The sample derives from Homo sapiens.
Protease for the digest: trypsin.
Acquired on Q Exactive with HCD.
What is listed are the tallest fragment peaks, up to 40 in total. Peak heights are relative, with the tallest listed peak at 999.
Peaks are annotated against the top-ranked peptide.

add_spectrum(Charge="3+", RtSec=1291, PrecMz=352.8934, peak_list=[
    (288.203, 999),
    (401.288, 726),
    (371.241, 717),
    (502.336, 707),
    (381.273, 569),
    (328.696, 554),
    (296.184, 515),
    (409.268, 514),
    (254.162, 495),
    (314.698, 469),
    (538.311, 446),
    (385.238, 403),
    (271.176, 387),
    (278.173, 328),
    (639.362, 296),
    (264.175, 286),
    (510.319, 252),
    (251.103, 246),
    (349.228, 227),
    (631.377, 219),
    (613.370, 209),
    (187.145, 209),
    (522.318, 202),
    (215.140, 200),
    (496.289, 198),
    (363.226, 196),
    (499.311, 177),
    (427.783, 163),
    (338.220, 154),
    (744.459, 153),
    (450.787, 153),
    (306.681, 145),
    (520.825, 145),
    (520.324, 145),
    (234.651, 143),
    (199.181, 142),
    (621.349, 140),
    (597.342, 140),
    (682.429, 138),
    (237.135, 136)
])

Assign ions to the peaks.
288.20 [y2 +LR]; 401.29 [y3 +L]; 502.34 [y4 +T]; 631.38 [y5 +E]; 744.46 [y6 +L]; 450.79 [y7²⁺ +R]; 278.17 [b4²⁺]; 328.70 [b5²⁺ +T]; 385.24 [b6²⁺ +L]; 271.18 [y2-NH3]; 613.37 [y5-H2O]; 296.18 [b2-NH3]; 409.27 [b3-NH3]; 538.31 [b4-NH3]; 639.36 [b5-NH3]; 187.15 [int TL-CO]; 215.14 [int TL]

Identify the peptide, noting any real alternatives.
RRLETLLR
Assignment confidence: very high, 99%

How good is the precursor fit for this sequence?
A theoretical m/z of 352.8927 puts the error at +1.9 ppm.

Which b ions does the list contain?
b4, b5 and b6.

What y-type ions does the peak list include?
y2, y3, y4, y5, y6 and y7.

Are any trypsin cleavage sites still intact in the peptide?
Missed cleavage count: 2; located after R1 and R2.